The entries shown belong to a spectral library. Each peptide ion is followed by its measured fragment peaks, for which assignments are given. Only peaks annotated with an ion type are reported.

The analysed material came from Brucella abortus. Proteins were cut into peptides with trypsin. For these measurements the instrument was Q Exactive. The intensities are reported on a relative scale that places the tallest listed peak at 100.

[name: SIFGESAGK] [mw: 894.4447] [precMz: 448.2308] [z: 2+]
{120.081, 19.1} "immonium F"
{129.103, 3.5} "y1-H2O"
{147.114, 1.5} "y1"
{173.129, 100.0} "a2"
{186.125, 1.5} "y2-H2O"
{201.124, 11.3} "b2"
{204.135, 11.1} "y2"
{205.098, 3.0} "int(FG)"
{256.094, 2.5} "int(GES-H2O)"
{274.103, 1.5} "int(GES)"
{275.172, 8.5} "y3"
{334.142, 3.4} "int(FGE)"
{348.172, 1.1} "y7++"
{491.247, 3.1} "y5"
{548.269, 19.8} "y6"
{677.325, 2.3} "y7-H2O"
{695.337, 52.7} "y7"
END
Estimated probability: 99%

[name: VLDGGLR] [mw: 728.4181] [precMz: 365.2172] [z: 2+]
{158.093, 8.8} "y1-NH3"
{175.120, 28.7} "y1"
{185.166, 40.7} "a2"
{213.161, 4.2} "b2"
{230.078, 5.4} "int(DGG)"
{271.178, 3.5} "y2-NH3"
{288.201, 3.6} "y2"
{328.196, 3.4} "y3-NH3"
{343.160, 2.9} "int(LDGG)"
{345.227, 3.4} "y3"
{385.221, 3.6} "y4-NH3"
{402.248, 43.1} "y4"
{500.246, 3.0} "y5-NH3"
{517.275, 100.0} "y5"
{630.358, 81.7} "y6"
END
Estimated probability: 99%